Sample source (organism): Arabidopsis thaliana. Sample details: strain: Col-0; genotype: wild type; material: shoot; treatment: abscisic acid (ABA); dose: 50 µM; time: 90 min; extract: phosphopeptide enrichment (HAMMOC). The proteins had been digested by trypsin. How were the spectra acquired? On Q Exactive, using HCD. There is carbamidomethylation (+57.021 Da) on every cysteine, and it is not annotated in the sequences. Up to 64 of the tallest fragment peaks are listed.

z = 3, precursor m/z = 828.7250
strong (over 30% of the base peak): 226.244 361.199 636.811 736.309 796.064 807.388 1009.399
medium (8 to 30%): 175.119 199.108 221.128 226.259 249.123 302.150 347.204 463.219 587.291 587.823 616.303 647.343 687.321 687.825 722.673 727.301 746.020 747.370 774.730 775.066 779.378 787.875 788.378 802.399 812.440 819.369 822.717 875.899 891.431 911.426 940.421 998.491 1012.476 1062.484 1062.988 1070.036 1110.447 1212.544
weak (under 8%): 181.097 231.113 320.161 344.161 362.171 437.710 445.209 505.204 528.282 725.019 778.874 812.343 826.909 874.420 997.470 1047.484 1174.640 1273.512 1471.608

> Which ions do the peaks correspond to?
y_1 175.119; a_2 221.128; b_2-H2O 231.113; b_2 249.123; b_3-H2O 302.150; b_3 320.161; y_2 361.199; y_4 587.291; y_10-H3PO4²⁺ 587.823; y_10²⁺ 636.811; y_19³⁺ 746.020; b_15-H3PO4²⁺ 787.875; b_15-H3PO4²⁺ iso1 788.378; p-H3PO4³⁺ 796.064; p-CH4SO³⁺ 807.388; y_6 812.440; p-H2O³⁺ 822.717; y_14-H3PO4²⁺ 826.909; y_14²⁺ 875.899; y_15-H3PO4²⁺ 891.431; y_15²⁺ 940.421; y_17-H3PO4²⁺ 998.491; y_17²⁺ 1047.484; b_19²⁺ 1062.484; b_19²⁺ iso1 1062.988; y_10-H3PO4 1174.640; b_11 1212.544

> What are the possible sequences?
FTAATLEHGM(+15.99)HPPVS(+79.97)PKPEWR
P(correct): 0.99